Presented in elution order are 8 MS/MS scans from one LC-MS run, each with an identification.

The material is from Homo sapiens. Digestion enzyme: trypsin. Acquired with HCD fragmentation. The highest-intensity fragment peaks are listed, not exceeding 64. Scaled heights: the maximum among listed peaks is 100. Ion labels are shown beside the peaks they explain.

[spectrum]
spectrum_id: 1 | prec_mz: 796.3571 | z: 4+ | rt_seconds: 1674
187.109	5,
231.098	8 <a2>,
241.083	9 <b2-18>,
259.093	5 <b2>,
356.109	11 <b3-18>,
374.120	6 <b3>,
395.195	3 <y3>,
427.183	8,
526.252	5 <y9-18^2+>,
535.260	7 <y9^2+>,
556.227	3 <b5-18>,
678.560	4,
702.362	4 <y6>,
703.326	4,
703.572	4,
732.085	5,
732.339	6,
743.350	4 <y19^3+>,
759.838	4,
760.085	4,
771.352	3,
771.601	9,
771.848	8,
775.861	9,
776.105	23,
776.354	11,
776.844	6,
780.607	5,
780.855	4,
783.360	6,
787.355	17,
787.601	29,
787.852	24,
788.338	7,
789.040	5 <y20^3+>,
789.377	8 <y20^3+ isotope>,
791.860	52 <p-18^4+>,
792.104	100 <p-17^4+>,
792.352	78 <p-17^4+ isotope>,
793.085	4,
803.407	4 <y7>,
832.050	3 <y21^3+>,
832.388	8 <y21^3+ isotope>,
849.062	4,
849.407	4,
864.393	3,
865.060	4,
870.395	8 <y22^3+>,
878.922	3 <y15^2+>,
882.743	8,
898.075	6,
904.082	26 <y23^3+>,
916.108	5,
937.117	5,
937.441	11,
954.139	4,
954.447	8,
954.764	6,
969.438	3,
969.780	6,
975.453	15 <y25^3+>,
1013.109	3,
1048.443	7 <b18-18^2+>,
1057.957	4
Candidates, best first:
* EEDVTDEHGEREPFAEKDEHTGIHTM[+15.9949]K	fairly confident
Mods: oxidation on M26
Monoisotopic mass: 3181.3895 Da
Explained intensity: 57%
Bonds covered: 12 of 26
Organism: Homo sapiens
Order not shown by the fragments: G9-E12, P13-D18, E19-H20, G22-H24, T25-K27

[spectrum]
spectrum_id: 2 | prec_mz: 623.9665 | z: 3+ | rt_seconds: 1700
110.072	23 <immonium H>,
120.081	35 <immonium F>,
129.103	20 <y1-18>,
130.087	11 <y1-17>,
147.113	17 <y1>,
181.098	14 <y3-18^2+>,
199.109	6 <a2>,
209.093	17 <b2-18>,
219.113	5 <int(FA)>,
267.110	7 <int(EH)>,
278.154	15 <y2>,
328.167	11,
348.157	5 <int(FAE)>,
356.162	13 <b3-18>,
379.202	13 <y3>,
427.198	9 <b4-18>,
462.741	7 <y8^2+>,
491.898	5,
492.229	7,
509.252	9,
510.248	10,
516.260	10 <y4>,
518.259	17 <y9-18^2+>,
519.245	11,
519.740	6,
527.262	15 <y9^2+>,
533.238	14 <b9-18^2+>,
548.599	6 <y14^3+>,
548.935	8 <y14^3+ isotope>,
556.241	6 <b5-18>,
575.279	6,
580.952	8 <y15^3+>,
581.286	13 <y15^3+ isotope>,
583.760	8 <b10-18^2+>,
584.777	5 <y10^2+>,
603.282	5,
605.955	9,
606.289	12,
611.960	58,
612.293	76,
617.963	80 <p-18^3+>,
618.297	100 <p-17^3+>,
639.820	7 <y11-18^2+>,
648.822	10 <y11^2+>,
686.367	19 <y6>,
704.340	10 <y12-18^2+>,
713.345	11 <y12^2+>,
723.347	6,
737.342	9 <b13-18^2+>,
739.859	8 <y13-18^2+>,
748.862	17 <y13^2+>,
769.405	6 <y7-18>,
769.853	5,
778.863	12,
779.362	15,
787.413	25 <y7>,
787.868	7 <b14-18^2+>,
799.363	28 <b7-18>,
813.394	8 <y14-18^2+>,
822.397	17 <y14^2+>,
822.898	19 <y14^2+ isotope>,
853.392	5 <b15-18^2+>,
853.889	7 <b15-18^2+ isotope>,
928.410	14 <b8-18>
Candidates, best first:
* EPFAEKDEHTGIHTMK	confident
Mods: none
Monoisotopic mass: 1868.8727 Da
Explained intensity: 74%
Bonds covered: 14 of 15
Organism: Homo sapiens
Order not shown by the fragments: G11-I12

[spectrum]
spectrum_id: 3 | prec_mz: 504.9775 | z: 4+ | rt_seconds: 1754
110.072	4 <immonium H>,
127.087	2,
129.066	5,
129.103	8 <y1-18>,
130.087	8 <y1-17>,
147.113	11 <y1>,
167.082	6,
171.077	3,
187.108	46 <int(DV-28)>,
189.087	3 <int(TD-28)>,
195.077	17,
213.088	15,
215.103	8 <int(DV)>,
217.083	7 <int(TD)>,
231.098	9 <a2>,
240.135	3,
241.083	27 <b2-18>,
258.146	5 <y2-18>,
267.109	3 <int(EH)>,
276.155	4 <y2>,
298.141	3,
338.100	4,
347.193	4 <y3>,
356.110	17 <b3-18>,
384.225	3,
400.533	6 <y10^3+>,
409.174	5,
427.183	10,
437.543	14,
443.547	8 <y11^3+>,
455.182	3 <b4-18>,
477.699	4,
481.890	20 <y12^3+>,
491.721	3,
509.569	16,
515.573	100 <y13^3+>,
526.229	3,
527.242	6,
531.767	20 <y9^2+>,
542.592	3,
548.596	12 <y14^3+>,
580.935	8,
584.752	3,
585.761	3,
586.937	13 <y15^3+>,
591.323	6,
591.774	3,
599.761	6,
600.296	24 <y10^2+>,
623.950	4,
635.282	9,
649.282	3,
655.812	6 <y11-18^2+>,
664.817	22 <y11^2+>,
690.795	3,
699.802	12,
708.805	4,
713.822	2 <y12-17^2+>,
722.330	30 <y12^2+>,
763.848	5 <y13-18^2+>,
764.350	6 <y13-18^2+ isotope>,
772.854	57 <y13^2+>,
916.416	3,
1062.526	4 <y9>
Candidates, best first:
* EEDVTDEHGEREPFAEK	confident
Mods: none
Monoisotopic mass: 2015.8708 Da
Explained intensity: 72%
Bonds covered: 10 of 16
Organism: Homo sapiens
Order not shown by the fragments: G9-F14

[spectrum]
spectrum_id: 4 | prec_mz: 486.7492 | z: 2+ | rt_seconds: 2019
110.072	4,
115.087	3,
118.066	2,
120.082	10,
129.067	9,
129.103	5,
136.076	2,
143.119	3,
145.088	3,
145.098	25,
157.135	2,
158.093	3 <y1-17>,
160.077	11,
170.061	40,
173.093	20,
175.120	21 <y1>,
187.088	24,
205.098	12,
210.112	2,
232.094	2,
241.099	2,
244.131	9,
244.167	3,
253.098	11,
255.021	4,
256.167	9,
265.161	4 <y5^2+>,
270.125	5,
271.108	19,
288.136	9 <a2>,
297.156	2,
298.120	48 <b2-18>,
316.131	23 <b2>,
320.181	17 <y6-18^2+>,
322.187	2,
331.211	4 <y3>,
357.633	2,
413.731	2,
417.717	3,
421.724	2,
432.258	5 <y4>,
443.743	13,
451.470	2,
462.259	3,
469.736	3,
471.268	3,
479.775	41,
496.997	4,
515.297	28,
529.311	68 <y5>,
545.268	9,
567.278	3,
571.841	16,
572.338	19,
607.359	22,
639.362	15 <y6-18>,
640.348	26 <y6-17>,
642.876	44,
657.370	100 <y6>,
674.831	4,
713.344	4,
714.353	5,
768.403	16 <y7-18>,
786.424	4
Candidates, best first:
* WQ[+0.9840]QPTGVR	confident
Mods: deamidation on Q2
Monoisotopic mass: 971.4825 Da
Explained intensity: 43%
Bonds covered: 5 of 7
Organism: Homo sapiens
Order not shown by the fragments: W1-Q2, G6-V7

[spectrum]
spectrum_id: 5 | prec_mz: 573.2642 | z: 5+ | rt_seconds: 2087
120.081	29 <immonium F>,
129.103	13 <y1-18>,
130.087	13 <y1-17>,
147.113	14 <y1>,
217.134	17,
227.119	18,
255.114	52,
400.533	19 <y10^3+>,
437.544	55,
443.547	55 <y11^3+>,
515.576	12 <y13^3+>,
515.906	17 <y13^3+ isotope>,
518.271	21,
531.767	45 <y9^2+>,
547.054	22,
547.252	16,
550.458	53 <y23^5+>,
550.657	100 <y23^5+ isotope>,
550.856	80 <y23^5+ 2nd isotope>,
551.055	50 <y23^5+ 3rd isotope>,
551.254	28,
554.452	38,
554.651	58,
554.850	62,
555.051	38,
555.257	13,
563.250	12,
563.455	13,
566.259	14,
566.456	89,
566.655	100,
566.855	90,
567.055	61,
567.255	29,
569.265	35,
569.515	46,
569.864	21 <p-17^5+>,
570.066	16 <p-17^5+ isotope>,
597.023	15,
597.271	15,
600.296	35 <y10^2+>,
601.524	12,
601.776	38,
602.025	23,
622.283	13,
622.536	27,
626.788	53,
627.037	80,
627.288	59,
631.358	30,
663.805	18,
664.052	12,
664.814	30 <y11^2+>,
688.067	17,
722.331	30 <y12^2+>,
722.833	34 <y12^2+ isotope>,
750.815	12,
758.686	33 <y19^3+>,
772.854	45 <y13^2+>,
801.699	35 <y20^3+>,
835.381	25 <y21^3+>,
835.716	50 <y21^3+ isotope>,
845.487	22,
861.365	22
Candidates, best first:
* NPFTETREEDVTDEHGEREPFAEK	fairly confident
Mods: none
Monoisotopic mass: 2861.2740 Da
Explained intensity: 38%
Bonds covered: 10 of 23
Organism: Homo sapiens
Order not shown by the fragments: P2-F3, T6-V11, G16-E23

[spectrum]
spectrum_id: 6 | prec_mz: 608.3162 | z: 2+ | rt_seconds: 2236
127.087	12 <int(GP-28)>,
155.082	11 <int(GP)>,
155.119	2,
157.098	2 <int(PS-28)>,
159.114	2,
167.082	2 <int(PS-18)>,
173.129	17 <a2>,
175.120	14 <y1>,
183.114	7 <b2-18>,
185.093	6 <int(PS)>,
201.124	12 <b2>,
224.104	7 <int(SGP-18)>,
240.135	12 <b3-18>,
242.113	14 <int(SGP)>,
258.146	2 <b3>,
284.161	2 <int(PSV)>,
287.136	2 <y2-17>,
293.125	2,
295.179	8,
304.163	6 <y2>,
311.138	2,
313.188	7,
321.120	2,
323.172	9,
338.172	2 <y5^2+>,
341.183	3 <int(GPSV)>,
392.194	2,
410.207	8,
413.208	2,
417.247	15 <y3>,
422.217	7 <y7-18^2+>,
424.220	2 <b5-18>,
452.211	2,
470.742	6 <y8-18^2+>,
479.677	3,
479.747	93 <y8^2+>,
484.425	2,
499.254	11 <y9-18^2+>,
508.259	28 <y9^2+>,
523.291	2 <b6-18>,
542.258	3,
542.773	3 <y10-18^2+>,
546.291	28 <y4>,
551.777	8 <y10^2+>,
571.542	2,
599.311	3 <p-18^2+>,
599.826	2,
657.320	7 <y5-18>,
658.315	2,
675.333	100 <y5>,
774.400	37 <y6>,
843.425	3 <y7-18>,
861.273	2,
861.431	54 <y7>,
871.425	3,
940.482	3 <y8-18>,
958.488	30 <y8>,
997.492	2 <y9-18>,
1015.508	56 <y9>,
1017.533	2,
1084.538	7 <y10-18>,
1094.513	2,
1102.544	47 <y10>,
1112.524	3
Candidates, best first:
* LSGPSVEELER	confident
Mods: none
Monoisotopic mass: 1214.6143 Da
Explained intensity: 90%
Bonds covered: 10 of 10
Organism: Homo sapiens
Order not shown by the fragments: none

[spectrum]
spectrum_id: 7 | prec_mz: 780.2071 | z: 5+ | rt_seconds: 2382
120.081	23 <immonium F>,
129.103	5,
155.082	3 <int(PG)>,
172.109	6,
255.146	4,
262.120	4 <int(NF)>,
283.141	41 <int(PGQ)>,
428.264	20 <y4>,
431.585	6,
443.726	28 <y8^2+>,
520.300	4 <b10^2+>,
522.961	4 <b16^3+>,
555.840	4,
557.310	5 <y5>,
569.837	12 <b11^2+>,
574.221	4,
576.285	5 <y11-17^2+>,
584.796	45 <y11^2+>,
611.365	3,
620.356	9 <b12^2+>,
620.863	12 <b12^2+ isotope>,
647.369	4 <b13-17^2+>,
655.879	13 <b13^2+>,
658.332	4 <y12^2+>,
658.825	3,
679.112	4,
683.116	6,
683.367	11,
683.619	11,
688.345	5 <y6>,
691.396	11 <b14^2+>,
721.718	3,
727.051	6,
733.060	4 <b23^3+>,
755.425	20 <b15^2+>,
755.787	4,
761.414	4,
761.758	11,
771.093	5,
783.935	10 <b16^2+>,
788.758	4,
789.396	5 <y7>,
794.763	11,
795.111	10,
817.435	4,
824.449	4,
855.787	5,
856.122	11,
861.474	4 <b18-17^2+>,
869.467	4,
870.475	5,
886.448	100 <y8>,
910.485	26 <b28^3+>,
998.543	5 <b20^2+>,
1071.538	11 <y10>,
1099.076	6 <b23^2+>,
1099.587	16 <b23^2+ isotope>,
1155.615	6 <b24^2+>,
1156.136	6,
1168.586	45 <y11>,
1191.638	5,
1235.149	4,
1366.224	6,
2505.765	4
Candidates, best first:
* KAAKAQLEAQVTAAQGATKEGSGIASNFPGQPTMEPVGR	fairly confident
Mods: none
Monoisotopic mass: 3895.9850 Da
Explained intensity: 74%
Bonds covered: 18 of 38
Organism: Homo sapiens
Order not shown by the fragments: K1-Q10, A17-E20, G21-G23, A25-N27, G30-Q31, P36-R39

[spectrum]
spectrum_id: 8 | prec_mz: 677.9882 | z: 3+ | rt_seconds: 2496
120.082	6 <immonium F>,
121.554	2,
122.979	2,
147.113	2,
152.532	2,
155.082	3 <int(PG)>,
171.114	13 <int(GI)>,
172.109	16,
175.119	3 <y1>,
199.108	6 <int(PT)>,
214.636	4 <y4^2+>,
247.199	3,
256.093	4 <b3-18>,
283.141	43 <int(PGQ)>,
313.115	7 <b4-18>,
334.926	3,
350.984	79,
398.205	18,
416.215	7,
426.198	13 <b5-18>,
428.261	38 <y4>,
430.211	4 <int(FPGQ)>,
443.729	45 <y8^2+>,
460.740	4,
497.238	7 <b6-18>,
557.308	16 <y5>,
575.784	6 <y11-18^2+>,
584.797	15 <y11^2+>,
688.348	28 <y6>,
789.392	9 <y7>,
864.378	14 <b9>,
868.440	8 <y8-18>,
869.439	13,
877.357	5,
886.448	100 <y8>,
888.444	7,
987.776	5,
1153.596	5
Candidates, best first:
* EGSGIASN[+0.9840]FPGQPTMEPVGR	fairly confident
Mods: deamidation on N8
Monoisotopic mass: 2030.9368 Da
Explained intensity: 69%
Bonds covered: 7 of 19
Organism: Homo sapiens
Order not shown by the fragments: E1-F9, P10-Q12, P17-G19